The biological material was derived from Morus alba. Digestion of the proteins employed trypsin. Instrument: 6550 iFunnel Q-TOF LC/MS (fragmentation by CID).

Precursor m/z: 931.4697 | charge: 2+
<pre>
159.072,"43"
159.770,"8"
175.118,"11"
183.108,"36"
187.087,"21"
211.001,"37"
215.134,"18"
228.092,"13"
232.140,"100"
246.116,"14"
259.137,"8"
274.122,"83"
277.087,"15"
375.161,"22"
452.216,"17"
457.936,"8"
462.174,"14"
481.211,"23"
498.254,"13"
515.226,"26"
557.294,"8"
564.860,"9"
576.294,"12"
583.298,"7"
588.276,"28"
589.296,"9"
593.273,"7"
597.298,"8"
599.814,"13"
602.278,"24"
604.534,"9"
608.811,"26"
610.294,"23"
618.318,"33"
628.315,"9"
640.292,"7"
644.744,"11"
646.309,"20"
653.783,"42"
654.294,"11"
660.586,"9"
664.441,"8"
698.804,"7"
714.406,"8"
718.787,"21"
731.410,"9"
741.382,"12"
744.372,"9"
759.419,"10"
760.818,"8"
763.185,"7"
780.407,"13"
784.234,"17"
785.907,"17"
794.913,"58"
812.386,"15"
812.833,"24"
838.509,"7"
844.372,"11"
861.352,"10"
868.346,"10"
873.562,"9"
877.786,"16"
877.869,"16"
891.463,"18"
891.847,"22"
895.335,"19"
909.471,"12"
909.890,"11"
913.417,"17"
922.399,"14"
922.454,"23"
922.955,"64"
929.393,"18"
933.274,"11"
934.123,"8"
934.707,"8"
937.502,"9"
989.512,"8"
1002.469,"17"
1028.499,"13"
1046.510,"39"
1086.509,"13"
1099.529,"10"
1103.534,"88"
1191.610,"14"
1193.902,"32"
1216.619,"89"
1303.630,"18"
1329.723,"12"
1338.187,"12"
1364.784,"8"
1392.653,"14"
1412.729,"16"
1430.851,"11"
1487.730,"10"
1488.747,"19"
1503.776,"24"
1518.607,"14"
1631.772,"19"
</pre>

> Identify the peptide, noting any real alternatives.
SWTGTIIGPHNTVHEGR [secure, 99%]

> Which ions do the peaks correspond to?
175.118,y1+
232.140,y2+
274.122,b2+
375.161,b3+
481.211,y4-NH3+
515.226,b5-H2O+
599.814,y11-H2O++
608.811,y11++
628.315,b6-H2O+
646.309,b6+
741.382,b7-H2O+
785.907,y15-H2O++
794.913,y15++
812.386,y7+
922.454,prec-H2O++
922.955,prec-NH3++
1028.499,y9-H2O+
1046.510,y9+
1086.509,y10-NH3+
1103.534,y10+
1216.619,y11+
1329.723,y12+
1412.729,y13-H2O+

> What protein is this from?
Ubiquitin-conjugating enzyme E2 variant 1C (L484_018853, W9S0B5, Morus notabilis), residues 75 to 91.

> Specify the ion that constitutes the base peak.
Peak m/z 232.140 -> y2+: the last 2 residues (GR), charge 1+.

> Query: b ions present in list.
b2, b3 and b6.